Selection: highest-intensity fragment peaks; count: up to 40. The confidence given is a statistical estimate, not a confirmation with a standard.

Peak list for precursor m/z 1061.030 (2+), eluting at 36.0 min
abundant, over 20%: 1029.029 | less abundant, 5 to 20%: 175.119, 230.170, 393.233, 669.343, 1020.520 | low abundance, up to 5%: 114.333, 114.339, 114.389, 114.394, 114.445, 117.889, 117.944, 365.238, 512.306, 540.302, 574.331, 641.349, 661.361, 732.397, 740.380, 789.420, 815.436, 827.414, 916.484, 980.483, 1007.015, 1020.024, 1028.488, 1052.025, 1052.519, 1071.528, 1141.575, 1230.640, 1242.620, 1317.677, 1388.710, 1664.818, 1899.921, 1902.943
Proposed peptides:
- (tmt)-YFEASSNLTM(ox)ASANTLR (99%)
Formula: C88[13C]4H146N23[15N]O31S
Calculated monoisotopic mass: 2120.0411 Da
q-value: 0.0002
Protein's organism: Oceanidesulfovibrio marinus
Residues the ladder does not order: S6-N7, A13-L16
Fragment annotation:
| m/z | ion |
|---|---|
| 175.119 | y1 |
| 574.331 | y5 |
| 661.361 | y6 |
| 732.397 | y7 |
| 980.483 | y9 |
| 393.233 | b1 |
| 540.302 | b2 |
| 669.343 | b3 |
| 740.380 | b4 |
| 827.414 | b5 |
| 1028.488 | b7 |
| 1141.575 | b8 |
| 1242.620 | b9 |
| 815.436 | y8-CH4SO |
| 916.484 | y9-CH4SO |
| 1230.640 | y12-CH4SO |
| 1317.677 | y13-CH4SO |
| 1388.710 | y14-CH4SO |
| 1664.818 | y16-CH4SO |
| 365.238 | a1 |
| 512.306 | a2 |
| 641.349 | a3 |
| 1029.029 | parent-CH4SO 2+ |
| 1052.025 | parent-H2O 2+ |
| 1052.519 | parent-NH3 2+ |
| 230.170 | tag ion |

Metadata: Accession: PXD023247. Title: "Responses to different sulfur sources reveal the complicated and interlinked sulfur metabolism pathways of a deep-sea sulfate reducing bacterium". Source species: Oceanidesulfovibrio marinus. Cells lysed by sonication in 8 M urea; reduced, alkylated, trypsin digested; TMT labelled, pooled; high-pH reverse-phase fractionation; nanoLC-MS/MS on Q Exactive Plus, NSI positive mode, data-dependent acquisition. The digest was prepared with trypsin. Instrument: Q Exactive Plus, HCD.